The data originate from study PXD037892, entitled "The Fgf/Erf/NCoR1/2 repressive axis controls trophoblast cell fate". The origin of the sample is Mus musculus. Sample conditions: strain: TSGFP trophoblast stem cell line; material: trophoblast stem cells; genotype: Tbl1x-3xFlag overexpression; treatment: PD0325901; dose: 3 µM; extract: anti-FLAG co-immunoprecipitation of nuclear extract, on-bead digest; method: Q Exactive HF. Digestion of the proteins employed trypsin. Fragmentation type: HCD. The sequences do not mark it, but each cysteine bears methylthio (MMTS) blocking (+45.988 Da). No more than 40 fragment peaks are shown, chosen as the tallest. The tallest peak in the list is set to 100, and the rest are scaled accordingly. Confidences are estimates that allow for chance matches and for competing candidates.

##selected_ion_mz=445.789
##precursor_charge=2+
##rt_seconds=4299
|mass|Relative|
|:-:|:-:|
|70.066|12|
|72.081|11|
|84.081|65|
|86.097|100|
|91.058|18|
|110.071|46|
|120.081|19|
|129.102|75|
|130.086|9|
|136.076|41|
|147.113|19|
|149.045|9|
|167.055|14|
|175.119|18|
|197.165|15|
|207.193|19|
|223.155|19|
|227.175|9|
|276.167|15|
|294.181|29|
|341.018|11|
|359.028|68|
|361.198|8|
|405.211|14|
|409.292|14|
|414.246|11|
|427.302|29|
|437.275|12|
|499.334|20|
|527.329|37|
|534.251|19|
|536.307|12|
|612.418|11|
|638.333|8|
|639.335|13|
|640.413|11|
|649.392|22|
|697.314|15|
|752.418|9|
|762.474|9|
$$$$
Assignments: 147.113 (y1 +K); 294.181 (y2 +F); 536.307 (y4 +LE); 649.392 (y5 +I); 762.474 (y6 +I); 129.102 (y1-H2O); 130.086 (y1-NH3); 405.211 (y3-H2O); 437.275 (precursor-NH3 2+); 84.081 (imm(K-NH3)); 86.097 (imm(L/I)); 120.081 (imm(F))
Top candidate: KIILEFK (confidence 99%)
Intensity explained: 42%
Backbone bonds with an ion: 5 of 6
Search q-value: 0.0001
From protein: Probable helicase senataxin (Setx, A2AKX3)
Species: Mus musculus
Probably co-isolated: RISGLIYEETR [z=3] - 175.119 (y1); 276.167 (y2); 414.246 (b4); 527.329 (b5); 534.251 (y4); 640.413 (b6); 697.314 (y5)